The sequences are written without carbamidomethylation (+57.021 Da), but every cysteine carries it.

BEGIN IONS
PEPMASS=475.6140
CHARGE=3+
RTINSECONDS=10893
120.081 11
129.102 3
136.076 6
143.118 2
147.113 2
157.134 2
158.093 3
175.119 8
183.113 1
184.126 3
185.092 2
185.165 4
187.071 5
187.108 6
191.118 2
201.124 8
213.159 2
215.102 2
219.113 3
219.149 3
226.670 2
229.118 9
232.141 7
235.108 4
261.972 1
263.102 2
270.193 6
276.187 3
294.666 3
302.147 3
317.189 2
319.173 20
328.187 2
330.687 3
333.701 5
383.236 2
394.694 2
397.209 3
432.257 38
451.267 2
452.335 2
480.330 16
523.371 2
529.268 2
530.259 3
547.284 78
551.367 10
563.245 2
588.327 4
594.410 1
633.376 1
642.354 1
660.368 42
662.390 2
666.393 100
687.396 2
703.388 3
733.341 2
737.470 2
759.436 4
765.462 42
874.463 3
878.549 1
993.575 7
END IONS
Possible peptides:
1) RLPLADVLDLSGR	0.99
Mods: none
Molecular formula: C62H109N19O19
Theoretical neutral mass: 1423.8147 Da
Intensity explained: 87%
Cleavages seen: 11 of 12
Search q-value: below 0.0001
Precursor neutral mass: 1423.820 Da
Fragment ions:
175.119 → y1
232.141 → y2
319.173 → y3
432.257 → y4
547.284 → y5
660.368 → y6
330.687 → y6^2
759.436 → y7
874.463 → y8
270.193 → b2
184.126 → b3^2
480.330 → b4
551.367 → b5
276.187 → b5^2
666.393 → b6
333.701 → b6^2
765.462 → b7
383.236 → b7^2
878.549 → b8
993.575 → b9
158.093 → y1-NH3
302.147 → y3-NH3
529.268 → y5-H2O
530.259 → y5-NH3
642.354 → y6-H2O
452.335 → a4
523.371 → a5
737.470 → a7
183.113 → int LS-H2O
185.165 → int VL-CO
187.071 → int AD
187.108 → int DV-CO
201.124 → int LS
213.159 → int VL
215.102 → int DV
229.118 → int LD
328.187 → int DVL
397.209 → int PLAD

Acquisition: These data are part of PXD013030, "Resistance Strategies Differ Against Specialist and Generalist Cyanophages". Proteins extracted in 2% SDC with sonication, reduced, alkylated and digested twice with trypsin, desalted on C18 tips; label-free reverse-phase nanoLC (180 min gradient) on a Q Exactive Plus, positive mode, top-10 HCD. The sample: organism: Synechococcus; treatment: cyanophage infection. Enzymatic digestion was performed using trypsin. Fragmentation mode: HCD.